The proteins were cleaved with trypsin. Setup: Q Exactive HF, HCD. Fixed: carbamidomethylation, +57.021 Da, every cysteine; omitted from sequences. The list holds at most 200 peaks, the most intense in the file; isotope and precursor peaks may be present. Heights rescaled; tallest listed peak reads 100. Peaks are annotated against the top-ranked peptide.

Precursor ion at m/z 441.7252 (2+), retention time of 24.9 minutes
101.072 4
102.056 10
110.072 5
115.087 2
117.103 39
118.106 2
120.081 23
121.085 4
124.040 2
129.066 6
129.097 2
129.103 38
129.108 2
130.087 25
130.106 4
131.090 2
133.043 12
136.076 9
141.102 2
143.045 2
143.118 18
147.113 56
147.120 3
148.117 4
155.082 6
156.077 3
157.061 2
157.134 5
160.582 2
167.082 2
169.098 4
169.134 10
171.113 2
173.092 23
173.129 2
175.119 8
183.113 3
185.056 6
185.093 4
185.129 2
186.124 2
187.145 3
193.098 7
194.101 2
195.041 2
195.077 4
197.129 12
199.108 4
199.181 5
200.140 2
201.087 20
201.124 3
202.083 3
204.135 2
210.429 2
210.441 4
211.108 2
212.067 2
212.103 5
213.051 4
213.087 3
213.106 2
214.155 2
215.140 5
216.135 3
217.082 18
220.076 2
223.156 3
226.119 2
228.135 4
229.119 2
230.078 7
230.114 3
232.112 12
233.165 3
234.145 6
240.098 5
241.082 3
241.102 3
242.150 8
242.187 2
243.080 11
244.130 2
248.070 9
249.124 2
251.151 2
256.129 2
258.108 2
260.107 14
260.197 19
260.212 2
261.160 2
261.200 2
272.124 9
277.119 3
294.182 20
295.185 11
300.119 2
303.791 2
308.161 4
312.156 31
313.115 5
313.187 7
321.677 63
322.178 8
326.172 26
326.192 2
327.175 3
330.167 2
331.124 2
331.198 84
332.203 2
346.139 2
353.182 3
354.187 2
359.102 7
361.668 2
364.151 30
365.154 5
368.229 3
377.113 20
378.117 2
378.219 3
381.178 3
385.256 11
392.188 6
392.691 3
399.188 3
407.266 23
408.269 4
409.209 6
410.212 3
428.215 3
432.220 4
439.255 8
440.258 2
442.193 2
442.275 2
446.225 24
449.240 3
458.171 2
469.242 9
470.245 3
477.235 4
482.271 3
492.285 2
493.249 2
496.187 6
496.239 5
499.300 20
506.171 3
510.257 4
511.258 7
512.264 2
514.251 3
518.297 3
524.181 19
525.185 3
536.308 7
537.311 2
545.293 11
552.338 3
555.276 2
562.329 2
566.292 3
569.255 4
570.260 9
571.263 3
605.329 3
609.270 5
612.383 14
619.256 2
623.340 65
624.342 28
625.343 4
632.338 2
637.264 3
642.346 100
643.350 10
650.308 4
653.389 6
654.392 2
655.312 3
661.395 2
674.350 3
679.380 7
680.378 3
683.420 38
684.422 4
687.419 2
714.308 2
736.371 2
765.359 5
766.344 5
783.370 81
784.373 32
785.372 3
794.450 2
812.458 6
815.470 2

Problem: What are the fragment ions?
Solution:
m/z 102.056: immonium E
m/z 120.081: immonium F
m/z 121.085: immonium F 13C
m/z 129.103: y(1)-H2O
m/z 130.087: y(1)-NH3
m/z 130.106: y(1)-H2O 13C
m/z 131.090: y(1)-NH3 13C
m/z 133.043: immonium C(cam)
m/z 147.113: y(1)
m/z 148.117: y(1) 13C
m/z 232.112: a(2)
m/z 242.187: y(2)-H2O
m/z 260.107: b(2)
m/z 260.197: y(2)
m/z 261.200: y(2) 13C
m/z 346.139: SEF-H2O internal
m/z 359.102: CSE-H2O internal
m/z 364.151: SEF internal
m/z 365.154: SEF internal 13C
m/z 377.113: CSE internal
m/z 378.117: CSE internal 13C
m/z 392.188: y(6)²⁺
m/z 392.691: y(6)²⁺ 13C
m/z 407.266: y(3)
m/z 408.269: y(3) 13C
m/z 458.171: b(4)-H2O
m/z 477.235: SEFL internal
m/z 518.297: y(4)-H2O
m/z 524.181: CSEF internal
m/z 525.185: CSEF internal 13C
m/z 536.308: y(4)
m/z 537.311: y(4) 13C
m/z 605.329: y(5)-H2O
m/z 623.340: y(5)
m/z 624.342: y(5) 13C
m/z 625.343: y(5) 13C2
m/z 765.359: y(6)-H2O
m/z 766.344: y(6)-NH3
m/z 783.370: y(6)
m/z 784.373: y(6) 13C
m/z 785.372: y(6) 13C2

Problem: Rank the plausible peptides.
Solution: VCSEFLK
Reliability: near certain
Likely co-fragmented peptide: AGLPVDPSK [z=2] - b(2) 129.066, y(2) 234.145, b(3) 242.150, y(3) 331.198, y(4) 446.225, y(5) 545.293, y(6) 642.346, y(8) 812.458